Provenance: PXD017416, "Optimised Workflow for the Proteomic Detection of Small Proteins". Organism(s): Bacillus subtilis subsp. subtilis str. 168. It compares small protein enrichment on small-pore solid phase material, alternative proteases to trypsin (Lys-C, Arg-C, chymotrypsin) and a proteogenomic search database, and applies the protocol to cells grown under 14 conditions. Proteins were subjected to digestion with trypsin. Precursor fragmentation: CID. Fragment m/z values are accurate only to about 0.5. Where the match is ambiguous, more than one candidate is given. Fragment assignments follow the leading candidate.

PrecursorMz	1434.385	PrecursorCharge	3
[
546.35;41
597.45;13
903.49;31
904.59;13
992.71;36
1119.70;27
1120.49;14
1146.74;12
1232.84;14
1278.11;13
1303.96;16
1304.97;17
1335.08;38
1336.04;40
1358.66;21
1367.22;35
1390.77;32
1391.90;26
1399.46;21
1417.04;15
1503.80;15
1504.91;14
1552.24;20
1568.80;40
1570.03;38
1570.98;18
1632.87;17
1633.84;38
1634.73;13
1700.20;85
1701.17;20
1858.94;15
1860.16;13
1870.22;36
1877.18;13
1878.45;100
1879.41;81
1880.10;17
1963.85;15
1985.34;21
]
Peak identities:
546.35,y5
903.49,y8 +EID
1119.70,y10 +TD
1232.84,y11 +L
1390.77,y13 +SA
1503.80,y14 +I
1632.87,y15 +E
1367.22,y25^2+
597.45,b5
1568.80,b15
992.71,b19^2+
1278.11,b24^2+
1335.08,b25^2+ +D
1700.20,b32^2+
1878.45,b35^2+ +EID
1963.85,b37^2+ +GI
1858.94,y17-18
1358.66,y25-17^2+ or y25-18^2+
904.59,y8 13C
1391.90,y13 13C
1504.91,y14 13C
Likeliest peptide: VRELVVQAGNTGTQDKATDLQSIQ[+0.9840]DEISALTDEIDGISNR (35%); VRELVVQAGNTGTQDKATDLQ[+0.9840]SIQDEISALTDEIDGISNR (30%); VRELVVQAGNTGTQ[+0.9840]DKATDLQSIQDEISALTDEIDGISNR (5%); VRELVVQ[+0.9840]AGNTGTQDKATDLQSIQDEISALTDEIDGISNR (5%)